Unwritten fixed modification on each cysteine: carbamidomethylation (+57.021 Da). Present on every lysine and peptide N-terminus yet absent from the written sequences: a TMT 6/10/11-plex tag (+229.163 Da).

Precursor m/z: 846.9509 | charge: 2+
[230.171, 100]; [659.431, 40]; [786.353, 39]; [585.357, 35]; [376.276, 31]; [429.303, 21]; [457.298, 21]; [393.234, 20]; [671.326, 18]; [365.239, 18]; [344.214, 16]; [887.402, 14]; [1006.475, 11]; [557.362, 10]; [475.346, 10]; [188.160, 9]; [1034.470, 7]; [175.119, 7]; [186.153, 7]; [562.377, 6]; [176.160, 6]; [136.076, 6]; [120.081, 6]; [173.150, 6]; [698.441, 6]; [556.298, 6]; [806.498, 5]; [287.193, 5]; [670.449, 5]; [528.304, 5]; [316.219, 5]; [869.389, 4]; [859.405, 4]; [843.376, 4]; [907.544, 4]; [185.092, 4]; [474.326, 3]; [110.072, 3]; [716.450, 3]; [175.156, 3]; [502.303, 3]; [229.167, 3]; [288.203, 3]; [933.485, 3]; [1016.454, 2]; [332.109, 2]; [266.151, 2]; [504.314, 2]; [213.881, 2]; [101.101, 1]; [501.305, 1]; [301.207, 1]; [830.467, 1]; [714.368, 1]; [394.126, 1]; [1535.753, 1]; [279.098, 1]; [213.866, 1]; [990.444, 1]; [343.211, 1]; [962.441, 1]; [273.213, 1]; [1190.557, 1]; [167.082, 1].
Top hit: YYDDTFPSVK - confident, 99%
PTMs: only the fixed ones | Elemental formula: C74[13C]8H119N13[15N]2O23 | Calculated mass: 1691.8812 Da | Precursor error: +3.6 ppm | Bonds covered: 9 of 9 | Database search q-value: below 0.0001 | From protein: Coatomer subunit zeta-2 (Copz2, Q9JHH9) | Organism: Mus musculus | Order not fixed by the main ion series: none
Peak annotations: [(120.081, "immonium F"), (136.076, "immonium Y"), (167.082, "int(PS-H2O)"), (185.092, "int(PS)"), (230.171, "whole tag"), (279.098, "int(YD)"), (332.109, "int(DDT)"), (365.239, "a1"), (376.276, "y1"), (393.234, "b1"), (394.126, "int(YDD)"), (475.346, "y2"), (528.304, "a2"), (556.298, "b2"), (562.377, "y3"), (659.431, "y4"), (671.326, "b3"), (786.353, "b4"), (806.498, "y5"), (859.405, "a5"), (869.389, "b5-H2O"), (887.402, "b5"), (907.544, "y6"), (1006.475, "a6"), (1016.454, "b6-H2O"), (1034.470, "b6")]

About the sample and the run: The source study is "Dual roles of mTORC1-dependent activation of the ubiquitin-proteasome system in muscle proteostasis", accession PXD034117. Derived from Mus musculus. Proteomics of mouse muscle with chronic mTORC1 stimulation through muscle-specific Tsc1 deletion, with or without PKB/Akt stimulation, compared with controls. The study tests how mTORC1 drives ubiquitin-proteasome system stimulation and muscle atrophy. Recorded for this sample: material: skeletal muscle. Protease for the digest: trypsin. Instrument: Q Exactive HF.